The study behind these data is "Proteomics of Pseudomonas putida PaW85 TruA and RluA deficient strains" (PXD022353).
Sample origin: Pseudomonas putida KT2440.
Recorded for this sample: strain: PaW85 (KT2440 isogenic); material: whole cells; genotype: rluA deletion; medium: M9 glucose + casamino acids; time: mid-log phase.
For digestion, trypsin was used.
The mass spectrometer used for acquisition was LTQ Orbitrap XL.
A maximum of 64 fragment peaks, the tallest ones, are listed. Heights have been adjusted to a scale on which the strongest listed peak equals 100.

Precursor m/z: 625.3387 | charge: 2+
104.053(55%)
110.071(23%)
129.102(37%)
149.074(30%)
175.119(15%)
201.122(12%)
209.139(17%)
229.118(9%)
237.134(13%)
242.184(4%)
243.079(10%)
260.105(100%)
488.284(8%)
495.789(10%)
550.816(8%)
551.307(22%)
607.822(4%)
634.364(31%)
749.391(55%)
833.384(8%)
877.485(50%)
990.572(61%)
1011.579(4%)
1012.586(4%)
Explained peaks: 104.053 is immonium M; 175.119 is y1; 242.184 is int. LK; 243.079 is b2-NH3; 260.105 is b2; 495.789 is y8^2; 550.816 is y9-H2O^2; 551.307 is y9-NH3^2; 634.364 is y5; 749.391 is y6; 877.485 is y7; 990.572 is y8
Leading candidate: MQLKDAQLFR (0.99)
Molecular formula: C55H92N16O15S
Monoisotopic mass: 1248.6649 Da
Backbone bonds with an ion: 5 of 9
Species: Pseudomonas putida
Measured neutral mass: 1248.663 Da